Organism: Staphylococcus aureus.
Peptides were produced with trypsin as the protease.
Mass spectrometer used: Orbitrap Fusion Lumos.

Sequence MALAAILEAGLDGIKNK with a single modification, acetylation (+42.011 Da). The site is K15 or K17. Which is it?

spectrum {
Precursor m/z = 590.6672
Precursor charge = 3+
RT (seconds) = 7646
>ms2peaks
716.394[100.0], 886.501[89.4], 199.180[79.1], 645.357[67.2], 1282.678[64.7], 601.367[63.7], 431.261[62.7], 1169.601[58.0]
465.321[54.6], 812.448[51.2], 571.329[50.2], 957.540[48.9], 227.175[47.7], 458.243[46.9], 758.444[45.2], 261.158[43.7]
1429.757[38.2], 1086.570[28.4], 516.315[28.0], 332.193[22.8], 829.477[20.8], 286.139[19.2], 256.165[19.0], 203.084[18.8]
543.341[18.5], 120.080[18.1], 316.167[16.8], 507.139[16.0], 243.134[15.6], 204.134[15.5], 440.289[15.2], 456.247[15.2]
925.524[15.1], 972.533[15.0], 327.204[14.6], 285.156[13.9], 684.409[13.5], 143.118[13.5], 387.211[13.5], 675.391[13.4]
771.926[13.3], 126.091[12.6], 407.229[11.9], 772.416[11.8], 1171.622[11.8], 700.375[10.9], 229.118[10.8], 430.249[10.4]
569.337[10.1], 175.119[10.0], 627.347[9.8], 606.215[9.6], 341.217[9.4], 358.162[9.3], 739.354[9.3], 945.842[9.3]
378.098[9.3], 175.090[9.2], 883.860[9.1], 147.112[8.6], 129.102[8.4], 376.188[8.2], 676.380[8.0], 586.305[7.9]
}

For y1 at 147.112 and y2 at 261.158, K15 gives a match and placement on K17 gives none. Site assignment: K15 (MALAAILEAGLDGIK[+42.0106]NK).

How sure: 90%
Assigned peaks:
- 147.112: y1
- 261.158: y2
- 431.261: y3
- 601.367: y5
- 716.394: y6
- 829.477: y7
- 886.501: y8
- 957.540: y9
- 1086.570: y10
- 203.084: b2
- 316.167: b3
- 387.211: b4
- 458.243: b5
- 571.329: b6
- 684.409: b7
- 1169.601: b12
- 812.448: b16++
- 129.102: y1-H2O
- 175.090: a2
- 430.249: a5
- 199.180: internal IL-CO
- 227.175: internal IL
- 229.118: internal LD
- 243.134: internal LE
- 256.165: internal ALA
- 285.156: internal K[+42.0106]N
- 286.139: internal GLD
- 327.204: internal ALAA
- 341.217: internal GIK[+42.0106]
- 456.247: internal DGIK[+42.0106]
- 126.091: imm. K(ac)-NH3
- 143.118: imm. K(ac)